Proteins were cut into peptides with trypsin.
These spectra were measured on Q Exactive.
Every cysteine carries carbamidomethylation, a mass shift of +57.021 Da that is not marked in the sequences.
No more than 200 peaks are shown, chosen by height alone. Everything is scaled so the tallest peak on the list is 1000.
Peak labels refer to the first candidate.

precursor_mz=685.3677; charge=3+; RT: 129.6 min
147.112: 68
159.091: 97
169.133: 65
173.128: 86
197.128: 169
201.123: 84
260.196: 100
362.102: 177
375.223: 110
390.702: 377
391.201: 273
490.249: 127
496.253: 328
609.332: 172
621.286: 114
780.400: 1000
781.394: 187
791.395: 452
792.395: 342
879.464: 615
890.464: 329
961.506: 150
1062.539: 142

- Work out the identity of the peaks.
  147.112 -> y1+, 260.196 -> y2+, 375.223 -> y3+, 490.249 -> y4+, 621.286 -> y5+, 791.395 -> y7+, 890.464 -> y8+, 961.506 -> y9+, 1062.539 -> y10+, 496.253 -> b5+, 609.332 -> b6+, 780.400 -> b8+, 390.702 -> b8++, 879.464 -> b9+, 173.128 -> int TV-CO, 201.123 -> int TV, 362.102 -> int MDD, 391.201 -> b8++ M+1, 792.395 -> y7+ M+1

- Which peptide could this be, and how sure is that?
  HGTTVINGVLTAVGLMDDLK
Est. probability: 0.99
Other candidates: nothing close

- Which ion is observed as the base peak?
  m/z 780.400 is b8+: the first 8 residues (HGTTVING), charge 1+.

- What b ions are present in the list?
  b5, b6, b8 and b9.